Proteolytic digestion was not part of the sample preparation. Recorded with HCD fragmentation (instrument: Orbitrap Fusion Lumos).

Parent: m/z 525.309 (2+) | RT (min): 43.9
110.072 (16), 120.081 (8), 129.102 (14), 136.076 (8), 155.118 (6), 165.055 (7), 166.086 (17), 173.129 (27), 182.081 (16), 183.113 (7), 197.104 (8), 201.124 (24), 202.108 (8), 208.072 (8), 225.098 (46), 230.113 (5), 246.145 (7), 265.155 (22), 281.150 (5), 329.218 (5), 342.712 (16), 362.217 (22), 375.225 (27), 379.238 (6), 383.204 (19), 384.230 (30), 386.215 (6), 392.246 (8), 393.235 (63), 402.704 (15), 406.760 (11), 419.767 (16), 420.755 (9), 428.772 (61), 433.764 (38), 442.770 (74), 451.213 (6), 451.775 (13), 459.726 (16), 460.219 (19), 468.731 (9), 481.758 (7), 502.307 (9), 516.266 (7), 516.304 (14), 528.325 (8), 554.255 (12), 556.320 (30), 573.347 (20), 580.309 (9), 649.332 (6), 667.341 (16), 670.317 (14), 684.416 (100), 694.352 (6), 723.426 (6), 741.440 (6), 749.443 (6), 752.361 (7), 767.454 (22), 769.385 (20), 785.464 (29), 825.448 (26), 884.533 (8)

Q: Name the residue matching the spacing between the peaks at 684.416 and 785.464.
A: gap=101.048; residue=threonine (T); residue mass=101.048

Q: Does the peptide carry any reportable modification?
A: No, none to report.

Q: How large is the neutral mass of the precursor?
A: Take the m/z, subtract 1.00728, multiply what remains by 2, and you get 1048.603 Da.

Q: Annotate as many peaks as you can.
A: y1 = 166.09, y2 = 265.16, b2 = 230.11, b3 = 386.22, b5 = 556.32, b6 = 684.42, b6(2+) = 342.71, b7 = 785.46, b7(2+) = 393.24, b8 = 884.53, b8(2+) = 442.77, b7-H2O = 767.45, b7-H2O(2+) = 384.23, b8-H2O(2+) = 433.76, a5 = 528.33, prec-H2O(2+) = 516.30, TV-CO internal = 173.13, TV-H2O internal = 183.11, TV internal = 201.12, KTV internal = 329.22, F immonium = 120.08

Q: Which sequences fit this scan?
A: {"TQRGLKTVF": 0.99}
Likely co-fragmented peptide: SHSELIHNL (2+, m/z 525.27): b2 = 225.10, y2 = 246.15, y3 = 383.20, b5 = 554.26, b6 = 667.34, y7 = 825.45